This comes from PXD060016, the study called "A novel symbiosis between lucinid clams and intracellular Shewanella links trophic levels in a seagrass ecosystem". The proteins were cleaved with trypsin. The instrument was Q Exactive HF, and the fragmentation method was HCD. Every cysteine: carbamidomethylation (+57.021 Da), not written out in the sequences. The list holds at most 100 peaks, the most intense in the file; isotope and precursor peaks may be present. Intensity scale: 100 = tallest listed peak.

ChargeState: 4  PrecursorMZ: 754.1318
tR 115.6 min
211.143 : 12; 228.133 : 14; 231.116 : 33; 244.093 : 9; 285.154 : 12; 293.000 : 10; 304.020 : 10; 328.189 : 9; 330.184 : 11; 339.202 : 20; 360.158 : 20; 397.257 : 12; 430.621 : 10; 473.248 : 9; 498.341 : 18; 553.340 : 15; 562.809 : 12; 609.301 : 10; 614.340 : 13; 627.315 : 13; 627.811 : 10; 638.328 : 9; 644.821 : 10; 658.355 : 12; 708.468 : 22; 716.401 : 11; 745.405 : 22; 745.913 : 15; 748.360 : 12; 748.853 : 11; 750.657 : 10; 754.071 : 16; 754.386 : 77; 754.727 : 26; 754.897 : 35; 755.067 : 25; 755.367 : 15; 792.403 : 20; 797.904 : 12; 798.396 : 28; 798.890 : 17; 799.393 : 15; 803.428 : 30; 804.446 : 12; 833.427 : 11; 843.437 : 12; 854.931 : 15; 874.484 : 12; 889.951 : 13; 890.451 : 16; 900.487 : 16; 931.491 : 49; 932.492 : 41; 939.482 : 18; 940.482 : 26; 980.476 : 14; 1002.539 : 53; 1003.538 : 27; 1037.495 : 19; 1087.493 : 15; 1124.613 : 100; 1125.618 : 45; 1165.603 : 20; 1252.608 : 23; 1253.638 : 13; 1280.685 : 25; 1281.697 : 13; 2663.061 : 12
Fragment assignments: 397.257 [y3]; 553.340 [y5]; 716.401 [y6]; 803.428 [y7]; 874.484 [y8]; 931.491 [y9]; 1002.539 [y10]; 1165.603 [y11]; 1252.608 [y12]; 748.360 [y14(2+)]; 797.904 [y15(2+)]; 889.951 [y17(2+)]; 940.482 [y18(2+)]; 627.315 [y18(3+)]; 231.116 [b2]; 360.158 [b3]; 473.248 [b4]; 980.476 [b8]; 1037.495 [b9]; 609.301 [b11-H2O(2+)]; 644.821 [b12-H2O(2+)]; 244.093 [DQ internal]; 328.189 [LVD internal]; 890.451 [y17(2+)+i]; 932.492 [y9+i]; 1003.538 [y10+i]
Candidate peptides:
#1 MVEIKDTYGPTALVDQSYAGASYGVLHK (99%)
Molecular formula: C135H209N33O43S
Monoisotopic mass: 3012.4903 Da
Share of listed intensity explained: 38%
Bonds covered: 18 of 27
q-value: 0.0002
Observed mass: 3012.498 Da
Residues whose order the peaks leave open: M1-V2, K5-Y8, A12-L13, D15-Q16, G24-V25, L26-K28